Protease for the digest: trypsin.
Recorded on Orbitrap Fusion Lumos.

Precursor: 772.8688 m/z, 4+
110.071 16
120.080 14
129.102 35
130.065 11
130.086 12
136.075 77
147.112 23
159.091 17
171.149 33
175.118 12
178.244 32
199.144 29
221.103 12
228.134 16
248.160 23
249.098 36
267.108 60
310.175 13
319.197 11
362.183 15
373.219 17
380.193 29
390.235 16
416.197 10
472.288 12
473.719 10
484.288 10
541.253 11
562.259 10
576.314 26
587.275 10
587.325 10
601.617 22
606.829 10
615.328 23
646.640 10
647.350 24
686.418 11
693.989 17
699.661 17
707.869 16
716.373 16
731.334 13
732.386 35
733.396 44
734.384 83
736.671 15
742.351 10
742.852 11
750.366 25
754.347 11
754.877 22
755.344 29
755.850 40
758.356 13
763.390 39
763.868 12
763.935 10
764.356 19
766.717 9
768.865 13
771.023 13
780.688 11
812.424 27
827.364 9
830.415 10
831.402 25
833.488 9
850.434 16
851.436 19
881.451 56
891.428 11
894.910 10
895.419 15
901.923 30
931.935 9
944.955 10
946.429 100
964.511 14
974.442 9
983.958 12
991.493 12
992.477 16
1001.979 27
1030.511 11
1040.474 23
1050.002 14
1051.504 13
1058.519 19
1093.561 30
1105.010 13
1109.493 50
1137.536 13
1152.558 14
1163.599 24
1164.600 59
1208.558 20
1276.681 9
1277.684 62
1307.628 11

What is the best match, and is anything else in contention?
IRDVMTDDYVVKDHDYNQFSAWAATK (confident)

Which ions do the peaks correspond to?
946.429	b8+
734.384	y7+
136.075	immonium Y
881.451	y8+
1109.493	b9+
129.102	y1-H2O+
901.923	b15++
576.314	y5+
831.402	b7+
647.350	y6+
615.328	b5+
248.160	y2+
1040.474	b17++
147.112	y1+
601.617	b15+++
1208.558	b10+
159.091	immonium W
693.989	b17+++
390.235	y4+
716.373	b6+
110.071	immonium H
736.671	b18+++
120.080	immonium F
991.493	y9-H2O+
130.086	y1-NH3+
319.197	y3+
1307.628	b11+
473.719	b8++
484.288	b4+
931.935	y16-H2O++
974.442	b16-H2O++
827.364	y14++
Another precursor seems to contribute: EHLAEIYTLYYK, charge 2, m/z 771.89; its peaks: b2+ 267.108, y2+ 310.175, b3+ 380.193, y6+ 850.434, y9+ 1163.599, y10+ 1276.681